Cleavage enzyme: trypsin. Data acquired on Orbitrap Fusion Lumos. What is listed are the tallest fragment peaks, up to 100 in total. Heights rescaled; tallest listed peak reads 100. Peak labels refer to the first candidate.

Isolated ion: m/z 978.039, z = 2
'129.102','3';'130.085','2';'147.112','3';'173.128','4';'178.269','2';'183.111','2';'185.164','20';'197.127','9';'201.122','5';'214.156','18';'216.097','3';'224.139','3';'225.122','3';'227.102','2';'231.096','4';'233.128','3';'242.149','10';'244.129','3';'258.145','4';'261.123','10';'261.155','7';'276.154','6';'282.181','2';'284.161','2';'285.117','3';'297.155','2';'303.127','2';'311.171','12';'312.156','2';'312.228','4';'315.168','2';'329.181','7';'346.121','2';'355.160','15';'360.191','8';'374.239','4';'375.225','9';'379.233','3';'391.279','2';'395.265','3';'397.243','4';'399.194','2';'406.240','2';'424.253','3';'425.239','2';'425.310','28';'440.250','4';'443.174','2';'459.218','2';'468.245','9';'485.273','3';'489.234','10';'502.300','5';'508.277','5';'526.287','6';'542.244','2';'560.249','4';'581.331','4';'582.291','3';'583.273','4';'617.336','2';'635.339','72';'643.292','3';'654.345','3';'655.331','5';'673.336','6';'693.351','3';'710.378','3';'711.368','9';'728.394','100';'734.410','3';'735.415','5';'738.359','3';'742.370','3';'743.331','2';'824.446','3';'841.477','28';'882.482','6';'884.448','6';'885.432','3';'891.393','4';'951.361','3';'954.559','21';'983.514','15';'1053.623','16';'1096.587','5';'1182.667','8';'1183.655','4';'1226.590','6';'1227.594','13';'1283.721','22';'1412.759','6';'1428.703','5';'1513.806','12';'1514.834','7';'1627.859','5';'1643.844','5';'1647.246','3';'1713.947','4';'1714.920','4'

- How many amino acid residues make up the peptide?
  The peptide has 17 residues.

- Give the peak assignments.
  147.112	y1 +K
261.155	y2 +N
374.239	y3 +I
502.300	y4 +Q
728.394	y6 +PE
841.477	y7 +L
954.559	y8 +L
1053.623	y9 +V
1182.667	y10 +E
1283.721	y11 +T
1412.759	y12 +E
1513.806	y13 +T
242.149	b2 +QL
329.181	b3 +S
129.102	y1-H2O
130.085	y1-NH3
244.129	y2-NH3
485.273	y4-NH3
710.378	y6-H2O
711.368	y6-NH3
824.446	y7-NH3
224.139	b2-H2O
225.122	b2-NH3
311.171	b3-H2O
312.156	b3-NH3
424.253	b4-H2O
425.239	b4-NH3
526.287	b5-NH3
654.345	b6-H2O
655.331	b6-NH3
1096.587	b10-H2O
214.156	a2
173.128	internal LS-CO
183.111	internal LS-H2O
201.122	internal LS
227.102	internal PE
231.096	internal TE
355.160	internal PEQ
468.245	internal LPEQ

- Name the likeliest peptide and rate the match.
  QLSITETEVLLPEQINK (99%)
Probably co-isolated: VIVTNSIDETFVPYVEK/2 at m/z 977.01, with y2 276.154, b3 312.228, y3 375.225, y5 635.339, y6 734.410, y10 1226.590